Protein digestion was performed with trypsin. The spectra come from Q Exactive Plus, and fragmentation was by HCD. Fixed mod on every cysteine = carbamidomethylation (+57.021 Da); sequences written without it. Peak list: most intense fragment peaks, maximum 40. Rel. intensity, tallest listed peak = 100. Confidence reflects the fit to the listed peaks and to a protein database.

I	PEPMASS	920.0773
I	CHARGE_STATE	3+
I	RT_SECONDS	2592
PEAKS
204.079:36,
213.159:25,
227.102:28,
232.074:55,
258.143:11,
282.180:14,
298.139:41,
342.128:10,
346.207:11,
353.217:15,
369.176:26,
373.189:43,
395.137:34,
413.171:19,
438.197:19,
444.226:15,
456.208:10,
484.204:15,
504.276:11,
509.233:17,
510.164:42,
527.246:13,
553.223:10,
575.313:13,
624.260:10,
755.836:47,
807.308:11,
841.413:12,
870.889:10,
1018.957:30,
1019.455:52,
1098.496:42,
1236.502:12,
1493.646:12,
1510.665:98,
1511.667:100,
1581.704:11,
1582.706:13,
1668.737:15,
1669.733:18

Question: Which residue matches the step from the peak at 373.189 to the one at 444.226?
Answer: The spacing of 71.037 matches alanine (A), whose residue mass is 71.037.

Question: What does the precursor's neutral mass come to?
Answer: The expression (m/z − 1.00728) × 3 evaluates to 2757.210 Da.

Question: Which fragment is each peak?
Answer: int(CA-CO) at 204.079; b2 at 213.159; int(PE) at 227.102; int(CA) at 232.074; y2-NH3 at 258.143; int(PEA) at 298.139; int(DPE) at 342.128; y3 at 346.207; int(PEAA) at 369.176; b3 at 373.189; int(CAY) at 395.137; b4 at 444.226; int(PEAAS) at 456.208; y5 at 504.276; int(CAYD) at 510.164; int(PEAASA) at 527.246; y6 at 575.313; y15(2+) at 755.836; y8 at 841.413; y21(2+) at 1018.957; b9 at 1019.455; y10 at 1098.496; y15-NH3 at 1493.646; y15 at 1510.665; y15 iso1 at 1511.667; y16 at 1581.704; y16 iso1 at 1582.706; y17 at 1668.737; y17 iso1 at 1669.733

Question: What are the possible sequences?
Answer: LVCAYDPEAASAPGSGNPCHEASAAQK
Estimated probability: 99%
Competing matches: -

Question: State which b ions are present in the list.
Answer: b2, b3, b4 and b9.

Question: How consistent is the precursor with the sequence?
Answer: m/z calculated: 920.0780. Resulting error: -0.8 ppm.

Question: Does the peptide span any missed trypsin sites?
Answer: No missed sites.